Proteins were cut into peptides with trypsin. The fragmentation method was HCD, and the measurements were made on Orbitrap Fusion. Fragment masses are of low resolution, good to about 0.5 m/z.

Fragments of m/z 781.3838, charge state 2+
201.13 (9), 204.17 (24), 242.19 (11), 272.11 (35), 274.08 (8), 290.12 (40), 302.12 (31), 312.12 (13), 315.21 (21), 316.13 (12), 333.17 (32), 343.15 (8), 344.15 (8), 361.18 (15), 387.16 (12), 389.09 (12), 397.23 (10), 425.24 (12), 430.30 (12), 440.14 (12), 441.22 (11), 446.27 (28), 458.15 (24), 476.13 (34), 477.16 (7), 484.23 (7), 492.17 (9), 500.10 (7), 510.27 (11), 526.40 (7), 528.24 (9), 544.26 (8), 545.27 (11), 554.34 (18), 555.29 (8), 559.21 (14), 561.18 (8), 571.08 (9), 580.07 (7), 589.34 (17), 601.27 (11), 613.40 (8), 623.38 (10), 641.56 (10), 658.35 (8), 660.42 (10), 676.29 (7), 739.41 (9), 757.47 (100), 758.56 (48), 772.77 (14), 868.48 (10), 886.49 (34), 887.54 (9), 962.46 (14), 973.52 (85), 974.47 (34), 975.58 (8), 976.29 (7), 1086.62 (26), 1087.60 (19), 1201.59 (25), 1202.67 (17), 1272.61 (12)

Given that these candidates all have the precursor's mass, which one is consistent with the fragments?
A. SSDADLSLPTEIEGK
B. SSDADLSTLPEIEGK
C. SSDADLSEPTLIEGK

The answer is C. Per candidate, the matched b and y ions number 16 for A, 15 for B and 18 for C.

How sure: confident
Assignments: 204.17 = y(2), 333.17 = y(3), 446.27 = y(4), 559.21 = y(5), 660.42 = y(6), 757.47 = y(7), 886.49 = y(8), 973.52 = y(9), 1086.62 = y(10), 1201.59 = y(11), 601.27 = y(11)^2+, 1272.61 = y(12), 290.12 = b(3), 361.18 = b(4), 476.13 = b(5), 589.34 = b(6), 676.29 = b(7), 315.21 = y(3)-H2O, 739.41 = y(7)-H2O, 868.48 = y(8)-H2O, 272.11 = b(3)-H2O, 343.15 = b(4)-H2O, 458.15 = b(5)-H2O, 658.35 = b(7)-H2O, 561.18 = a(6), 477.16 = b(5) M+1, 758.56 = y(7) M+1, 887.54 = y(8) M+1, 974.47 = y(9) M+1, 1087.60 = y(10) M+1, 1202.67 = y(11) M+1